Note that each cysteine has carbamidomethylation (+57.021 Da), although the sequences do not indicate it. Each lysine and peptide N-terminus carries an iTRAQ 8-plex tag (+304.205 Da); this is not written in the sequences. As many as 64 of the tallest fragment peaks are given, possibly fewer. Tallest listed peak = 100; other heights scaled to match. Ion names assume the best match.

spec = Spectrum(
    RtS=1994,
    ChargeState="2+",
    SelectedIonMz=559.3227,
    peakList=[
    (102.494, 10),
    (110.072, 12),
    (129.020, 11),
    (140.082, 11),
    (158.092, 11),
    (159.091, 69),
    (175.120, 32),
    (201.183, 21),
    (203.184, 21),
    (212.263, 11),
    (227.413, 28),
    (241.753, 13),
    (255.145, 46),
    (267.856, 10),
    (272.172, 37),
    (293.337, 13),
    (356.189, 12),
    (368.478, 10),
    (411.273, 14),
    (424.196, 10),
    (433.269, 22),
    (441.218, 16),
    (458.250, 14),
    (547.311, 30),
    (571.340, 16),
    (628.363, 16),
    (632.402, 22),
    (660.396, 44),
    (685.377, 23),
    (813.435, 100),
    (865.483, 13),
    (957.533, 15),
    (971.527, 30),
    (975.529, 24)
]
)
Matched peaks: 175.120 [y1], 272.172 [y2], 458.250 [y3], 571.340 [y4], 628.363 [y5], 685.377 [y6], 433.269 [b1], 547.311 [b3], 660.396 [b4], 158.092 [y1-NH3], 255.145 [y2-NH3], 441.218 [y3-NH3], 632.402 [a4], 159.091 [Imm-W]
Ranked matches:
1) QGGIWPR | 99%
PTMs: only the fixed ones; Chemical formula: C44[13C]7H80N15[15N]O12; Calculated monoisotopic mass: 1116.6347 Da; Error: -3.4 ppm; Intensity explained: 50%; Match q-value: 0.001; Precursor neutral mass: 1116.631 Da; Residues the ladder does not order: none

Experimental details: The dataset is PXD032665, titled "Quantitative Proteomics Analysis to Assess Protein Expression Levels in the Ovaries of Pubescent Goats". Organism of origin: Capra hircus. Recorded for this sample: strain: Anhui white goat; material: ovary; itraq mix: prepubertal and pubertal ovaries. The peptides result from digestion with trypsin. Measured on Q Exactive HF.